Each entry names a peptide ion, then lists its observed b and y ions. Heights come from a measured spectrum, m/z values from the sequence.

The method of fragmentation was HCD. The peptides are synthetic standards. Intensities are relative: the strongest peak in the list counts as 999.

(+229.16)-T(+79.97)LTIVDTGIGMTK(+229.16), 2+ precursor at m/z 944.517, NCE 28
(376.276 500) (y1)
(411.184 490) (b1)
(477.323 220) (y2)
(524.268 130) (b2)
(665.385 470) (y4)
(738.400 160) (b4)
(778.469 70) (y5)
(835.491 300) (y6)
(837.468 280) (b5)
(936.539 999) (y7)
(952.495 490) (b6)
(1051.566 509) (y8)
(1150.634 539) (y9)
(1263.718 260) (y10)
(1364.766 340) (y11)
(1477.850 340) (y12)

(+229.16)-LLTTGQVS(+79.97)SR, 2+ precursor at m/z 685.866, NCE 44
(175.119 490) (y1)
(262.151 210) (y2)
(343.254 999) (b1)
(456.338 480) (b2)
(557.386 280) (b3)
(658.434 130) (b4)
(715.455 150) (b5)
(843.514 120) (b6)

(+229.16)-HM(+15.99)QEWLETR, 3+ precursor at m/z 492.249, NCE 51
(175.119 380) (y1)
(184.118 260) (b1++)
(257.636 60) (b2++)
(276.167 490) (y2)
(321.665 10) (b3++)
(367.229 999) (b1)
(405.209 120) (y3)
(514.265 90) (b2)
(518.293 150) (y4)
(642.323 20) (b3)
(704.373 60) (y5)
(833.415 10) (y6)

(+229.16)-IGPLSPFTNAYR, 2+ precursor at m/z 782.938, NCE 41
(175.119 949) (y1)
(338.182 180) (y2)
(343.254 949) (b1)
(400.276 679) (b2)
(409.219 190) (y3)
(497.328 110) (b3)
(523.262 140) (y4)
(610.413 500) (b4)
(624.310 120) (y5)
(697.445 999) (b5)
(771.378 90) (y6)
(868.431 599) (y7)
(941.566 170) (b7)
(955.463 290) (y8)
(1042.613 50) (b8)
(1068.547 110) (y9)
(1156.656 90) (b9)
(1165.600 350) (y10)
(1222.621 849) (y11)
(1227.693 50) (b10)

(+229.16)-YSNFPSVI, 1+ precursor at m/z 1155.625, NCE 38
(231.170 50) (y2)
(393.234 420) (b1)
(415.255 40) (y4)
(480.266 440) (b2)
(594.308 999) (b3)
(741.377 310) (b4)
(925.462 100) (b6)

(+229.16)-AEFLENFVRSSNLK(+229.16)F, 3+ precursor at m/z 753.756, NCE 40
(166.086 666) (y1)
(301.207 562) (b1)
(430.250 999) (b2)
(523.344 500) (y2)
(577.318 978) (b3)
(636.428 270) (y3)
(668.367 187) (b9++)
(690.402 812) (b4)
(720.912 479) (y10++)
(750.471 229) (y4)
(812.420 229) (b12++)
(819.445 895) (b5)
(837.503 354) (y5)
(841.975 229) (y12++)
(915.509 291) (y13++)
(924.535 583) (y6)
(933.488 874) (b6)
(980.031 333) (y14++)
(1080.556 187) (b7)

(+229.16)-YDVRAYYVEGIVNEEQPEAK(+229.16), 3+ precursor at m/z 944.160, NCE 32
(337.208 130) (y4++)
(376.276 220) (y1)
(393.234 40) (b1)
(447.313 240) (y2)
(508.260 260) (b2)
(576.355 100) (y3)
(580.801 40) (b7++)
(630.335 50) (b8++)
(673.408 999) (y4)
(694.856 160) (b9++)
(723.367 220) (b10++)
(763.430 20) (b4)
(779.909 300) (b11++)
(801.467 120) (y5)
(829.443 220) (b12++)
(886.464 160) (b13++)
(930.509 130) (y6)
(950.986 190) (b14++)
(1015.507 200) (b15++)
(1059.552 60) (y7)
(1079.536 200) (b16++)
(1162.110 70) (y18++)
(1173.595 100) (y8)
(1192.584 20) (b18++)
(1272.663 30) (y9)
(1388.705 20) (b9)
(1442.769 20) (y11)
(1445.726 20) (b10)
(1558.810 20) (b11)
(1657.879 20) (b12)

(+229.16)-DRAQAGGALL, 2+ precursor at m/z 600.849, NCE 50
(132.102 430) (y1)
(245.186 230) (y2)
(345.197 669) (b1)
(386.219 170) (b5++)
(414.730 619) (b6++)
(443.241 999) (b7++)
(478.759 120) (b8++)
(501.298 210) (b2)
(572.335 500) (b3)
(700.394 100) (b4)
(828.453 100) (b6)
(856.500 60) (y9)
(885.474 380) (b7)
(956.511 60) (b8)

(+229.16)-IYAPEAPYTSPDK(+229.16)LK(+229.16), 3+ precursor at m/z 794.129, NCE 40
(343.254 899) (b1)
(376.276 480) (y1)
(423.812 350) (y3++)
(489.360 210) (y2)
(506.318 939) (b2)
(529.852 180) (y5++)
(573.368 150) (y6++)
(577.355 999) (b3)
(623.892 80) (y7++)
(674.407 40) (b4)
(705.424 30) (y8++)
(753.950 200) (y9++)
(789.469 100) (y10++)
(803.450 529) (b5)
(846.618 260) (y3)
(874.487 400) (b6)
(938.035 20) (y13++)
(961.645 50) (y4)
(1019.567 20) (y14++)
(1058.697 290) (y5)
(1134.603 30) (b8)
(1145.729 170) (y6)
(1246.777 70) (y7)
(1409.840 30) (y8)
(1506.893 90) (y9)
(1534.763 30) (b12)

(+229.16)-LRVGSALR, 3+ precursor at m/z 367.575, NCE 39
(175.119 999) (y1)
(223.640 20) (y4++)
(250.181 260) (b2++)
(288.203 200) (y2)
(328.226 40) (b4++)
(343.254 350) (b1)
(359.240 240) (y3)
(371.742 330) (b5++)
(379.735 100) (y7++)
(407.261 320) (b6++)
(446.272 270) (y4)
(463.803 110) (b7++)
(503.294 769) (y5)
(602.362 280) (y6)
(742.477 110) (b5)
(813.514 40) (b6)

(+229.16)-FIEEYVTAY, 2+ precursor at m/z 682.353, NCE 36
(182.081 170) (y1)
(253.118 60) (y2)
(377.239 80) (b1)
(490.323 110) (b2)
(619.365 200) (b3)
(748.408 999) (b4)
(911.471 689) (b5)
(1010.540 120) (b6)
(1111.587 20) (b7)

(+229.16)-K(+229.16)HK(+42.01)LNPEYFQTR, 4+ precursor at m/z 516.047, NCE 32
(175.119 30) (y1)
(276.167 30) (y2)
(298.869 120) (b3+++)
(336.564 70) (b4+++)
(357.682 20) (y5++)
(362.747 110) (b2++)
(374.578 539) (b5+++)
(404.225 110) (y3)
(406.929 110) (b6+++)
(447.800 270) (b3++)
(449.943 50) (b7+++)
(470.730 200) (y7++)
(504.342 200) (b4++)
(551.294 210) (y4)
(561.363 999) (b5++)
(674.411 120) (b7++)
(714.357 350) (y5)
(755.943 20) (b8++)
(843.400 50) (y6)
(940.452 70) (y7)